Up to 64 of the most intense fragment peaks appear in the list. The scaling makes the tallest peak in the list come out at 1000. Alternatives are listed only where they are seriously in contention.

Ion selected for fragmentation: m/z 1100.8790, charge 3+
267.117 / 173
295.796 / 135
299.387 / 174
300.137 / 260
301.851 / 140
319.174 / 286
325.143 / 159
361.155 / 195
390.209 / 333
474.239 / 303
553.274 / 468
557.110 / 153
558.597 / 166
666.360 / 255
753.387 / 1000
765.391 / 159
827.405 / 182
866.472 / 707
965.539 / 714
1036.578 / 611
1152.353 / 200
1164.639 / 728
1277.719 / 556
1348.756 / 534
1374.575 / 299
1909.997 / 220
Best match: MTQIM(ox)FETFNMPAMYVAIQAVLSLYASGR via the M+1 peak
Chance of being right: 80%
Lower-ranked matches: MTQIM(ox)FESFTLPAM(ox)YVTIQAVLSLYASGR (prob. 5%); MTQIMFESFNMPAMYVTIQAVLSLYASGR via the M+1 peak (prob. 5%)
Another sequence also explains some of the peaks.
Observed mass: 3299.615 Da (M+1 peak)
Peaks accounted for under the best match: y3 (319.174); y4 (390.209); y5 (553.274); y6 (666.360); y7 (753.387); y8 (866.472); y9 (965.539); y10 (1036.578); y11 (1164.639); y12 (1277.719); y13 (1348.756); y18 (1909.997); b3 (361.155); b4 (474.239); int MPA (300.137)

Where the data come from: Sample conditions: organism: Pleuromamma xiphias; material: whole body (single copepod); setting: open ocean, subtropical Atlantic, plankton tow. Cleavage enzyme: trypsin. Tandem mass spectra were obtained on Q Exactive by means of HCD fragmentation.